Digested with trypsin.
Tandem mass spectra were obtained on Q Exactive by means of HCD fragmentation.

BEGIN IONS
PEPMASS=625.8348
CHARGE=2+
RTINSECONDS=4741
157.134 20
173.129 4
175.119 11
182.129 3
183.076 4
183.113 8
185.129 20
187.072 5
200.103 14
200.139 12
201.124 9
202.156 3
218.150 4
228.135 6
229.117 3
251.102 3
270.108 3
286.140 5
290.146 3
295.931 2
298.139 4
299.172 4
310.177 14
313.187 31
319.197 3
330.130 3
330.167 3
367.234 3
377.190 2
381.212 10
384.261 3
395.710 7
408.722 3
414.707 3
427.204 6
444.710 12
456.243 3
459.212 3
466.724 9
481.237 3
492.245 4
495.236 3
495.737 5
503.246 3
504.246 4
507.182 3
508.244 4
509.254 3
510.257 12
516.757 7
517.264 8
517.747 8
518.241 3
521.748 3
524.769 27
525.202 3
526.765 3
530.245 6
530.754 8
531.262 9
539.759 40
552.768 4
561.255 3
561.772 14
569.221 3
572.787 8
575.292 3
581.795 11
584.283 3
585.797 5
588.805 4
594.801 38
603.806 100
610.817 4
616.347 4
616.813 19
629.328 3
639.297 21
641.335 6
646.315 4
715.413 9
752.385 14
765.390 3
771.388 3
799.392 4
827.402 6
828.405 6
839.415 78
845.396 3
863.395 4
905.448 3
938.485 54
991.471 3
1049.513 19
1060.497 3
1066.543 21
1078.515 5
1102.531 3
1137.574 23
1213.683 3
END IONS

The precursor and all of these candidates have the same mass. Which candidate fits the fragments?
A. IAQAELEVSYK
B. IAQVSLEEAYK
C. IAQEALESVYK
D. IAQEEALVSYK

B (IAQVSLEEAYK). b and y ions with a match: 6 for A, 11 for B, 6 for C and 6 for D.

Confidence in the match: 99%
Annotation: y2 = 310.177; y3 = 381.212; y4 = 510.257; y5 = 639.297; y6 = 752.385; y7 = 839.415; y8 = 938.485; y9 = 1066.543; y10 = 1137.574; b2 = 185.129; b3 = 313.187; y4-18 = 492.245; y9-17 = 1049.513; y9-18(2+) = 524.769; a2 = 157.134; internal AQV = 299.172; internal EEA = 330.130; internal SLE = 330.167; internal SLEE = 459.212